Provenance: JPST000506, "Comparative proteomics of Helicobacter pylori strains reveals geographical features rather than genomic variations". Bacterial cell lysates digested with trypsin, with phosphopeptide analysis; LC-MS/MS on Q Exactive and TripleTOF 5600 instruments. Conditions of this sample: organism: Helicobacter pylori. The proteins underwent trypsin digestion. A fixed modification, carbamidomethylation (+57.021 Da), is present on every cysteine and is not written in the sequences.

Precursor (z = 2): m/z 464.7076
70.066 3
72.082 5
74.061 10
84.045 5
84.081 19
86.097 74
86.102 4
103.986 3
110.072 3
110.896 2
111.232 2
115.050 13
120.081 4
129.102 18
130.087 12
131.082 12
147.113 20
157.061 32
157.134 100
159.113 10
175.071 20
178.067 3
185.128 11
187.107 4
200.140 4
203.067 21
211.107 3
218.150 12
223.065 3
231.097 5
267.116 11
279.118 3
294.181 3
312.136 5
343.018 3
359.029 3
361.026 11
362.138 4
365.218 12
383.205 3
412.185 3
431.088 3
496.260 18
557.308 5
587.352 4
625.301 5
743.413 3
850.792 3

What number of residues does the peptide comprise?
Length: 8 residues.

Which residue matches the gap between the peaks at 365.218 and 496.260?
Observed 131.042, residue mass 131.040, matched to methionine (M).

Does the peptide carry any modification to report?
None.

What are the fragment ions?
b2 203.067, a2 175.071, y1 147.113, imm. K-NH3 84.081, y4 496.260, y1-H2O 129.102, y1-NH3 130.087, y2 218.150, y3 365.218, imm. T 74.061, imm. E-H2O 84.045, y5 625.301, imm. F 120.081, internal TEM 362.138, y2-H2O 200.140, y7-H2O 2+ 412.185

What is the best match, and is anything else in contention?
1. SDTEMFAK: 0.99

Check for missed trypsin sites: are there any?
Zero missed sites.

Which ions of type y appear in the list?
y1, y2, y3, y4 and y5.

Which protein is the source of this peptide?
Glutamate-1-semialdehyde 2,1-aminomutase (hemL, P56115, Helicobacter pylori), residues 374 to 381.